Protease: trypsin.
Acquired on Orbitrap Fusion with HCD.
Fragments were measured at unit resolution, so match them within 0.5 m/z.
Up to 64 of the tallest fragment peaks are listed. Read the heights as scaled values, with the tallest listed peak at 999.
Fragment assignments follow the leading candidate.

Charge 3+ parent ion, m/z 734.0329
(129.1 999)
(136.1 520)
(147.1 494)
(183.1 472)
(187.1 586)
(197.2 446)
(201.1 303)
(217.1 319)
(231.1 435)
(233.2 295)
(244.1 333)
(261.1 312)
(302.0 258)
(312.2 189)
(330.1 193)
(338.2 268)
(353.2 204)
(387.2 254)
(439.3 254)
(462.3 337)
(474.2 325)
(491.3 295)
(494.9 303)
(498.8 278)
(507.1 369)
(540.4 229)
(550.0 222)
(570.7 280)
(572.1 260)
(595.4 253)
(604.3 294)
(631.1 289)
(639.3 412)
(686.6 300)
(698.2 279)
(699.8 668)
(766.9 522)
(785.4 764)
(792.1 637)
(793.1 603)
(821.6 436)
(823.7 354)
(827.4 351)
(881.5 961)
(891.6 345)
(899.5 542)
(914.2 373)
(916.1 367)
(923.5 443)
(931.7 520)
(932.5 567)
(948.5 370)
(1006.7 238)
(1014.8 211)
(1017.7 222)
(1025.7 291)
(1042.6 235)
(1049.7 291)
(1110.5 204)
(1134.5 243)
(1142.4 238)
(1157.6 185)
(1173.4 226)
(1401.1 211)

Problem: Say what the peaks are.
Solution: 147.1 = y1; 462.3 = y4; 353.2 = y6^2; 923.5 = y8; 1173.4 = y10; 766.9 = y13^2; 823.7 = y14^2; 550.0 = y14^3; 881.5 = y15^2; 931.7 = y16^2; 338.2 = b3; 439.3 = b4; 914.2 = b8; 570.7 = b10^2; 639.3 = b11^2; 604.3 = b16^3; 129.1 = y1-H2O; 1042.6 = y9-H2O; 197.2 = a2

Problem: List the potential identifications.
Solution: [Gln->pyro-Glu]-QLLTDNMDILHAM[Oxidation]KDALMK
Confidence: 95%
Could also be: n/a

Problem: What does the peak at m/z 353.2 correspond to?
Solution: The signal at m/z 353.2 corresponds to y6^2, namely the last 6 residues (KDALMK), charge 2+.

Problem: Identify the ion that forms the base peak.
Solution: Peak m/z 129.1 -> y1-H2O: the last residue (K), charge 1+ after loss of water.

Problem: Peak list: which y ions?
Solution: y1, y4, y6, y8, y10, y13, y14, y15 and y16.

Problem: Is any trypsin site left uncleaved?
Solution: 1; cleavage was missed after K14.